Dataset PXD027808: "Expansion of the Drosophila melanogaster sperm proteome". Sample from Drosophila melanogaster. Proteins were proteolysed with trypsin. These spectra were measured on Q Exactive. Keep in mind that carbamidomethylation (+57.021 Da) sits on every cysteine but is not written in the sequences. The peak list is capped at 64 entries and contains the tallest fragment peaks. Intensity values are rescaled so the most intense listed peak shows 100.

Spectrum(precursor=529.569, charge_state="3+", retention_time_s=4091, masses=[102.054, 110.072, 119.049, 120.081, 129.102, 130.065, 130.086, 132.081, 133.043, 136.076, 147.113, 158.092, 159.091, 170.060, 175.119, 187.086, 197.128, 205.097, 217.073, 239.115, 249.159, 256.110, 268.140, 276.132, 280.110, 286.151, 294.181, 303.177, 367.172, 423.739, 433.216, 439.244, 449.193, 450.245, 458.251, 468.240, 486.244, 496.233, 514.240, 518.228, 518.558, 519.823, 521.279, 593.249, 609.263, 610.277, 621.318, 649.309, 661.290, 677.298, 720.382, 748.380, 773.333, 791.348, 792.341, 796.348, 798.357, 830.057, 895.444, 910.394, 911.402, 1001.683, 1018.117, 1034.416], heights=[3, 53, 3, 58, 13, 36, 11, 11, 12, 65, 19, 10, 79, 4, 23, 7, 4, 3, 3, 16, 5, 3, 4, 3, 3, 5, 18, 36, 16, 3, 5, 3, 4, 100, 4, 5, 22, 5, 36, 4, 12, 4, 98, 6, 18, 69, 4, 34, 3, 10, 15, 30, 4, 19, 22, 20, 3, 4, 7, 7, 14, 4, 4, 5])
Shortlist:
1. HTQFYNWCFGAR | 0.99
Calculated monoisotopic mass: 1585.6885 Da | Share of listed intensity explained: 63% | Bond coverage: 9 of 11 | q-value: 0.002 | Neutral mass: 1585.685 Da
Matched peaks: 110.07 is H immonium | 120.08 is F immonium | 133.04 is C(cam) immonium | 136.08 is Y immonium | 158.09 is y1-NH3 | 159.09 is W immonium | 175.12 is y1 | 205.10 is int(FG) | 239.12 is b2 | 276.13 is int(QF) | 286.15 is y3-NH3 | 303.18 is y3 | 367.17 is b3 | 433.22 is y4-NH3 | 450.25 is y4 | 486.24 is a4 | 496.23 is b4-H2O | 514.24 is b4 | 593.25 is y5-NH3 | 610.28 is y5 | 649.31 is a5 | 677.30 is b5 | 773.33 is b6-H2O | 791.35 is b6 | 796.35 is y6 | 910.39 is y7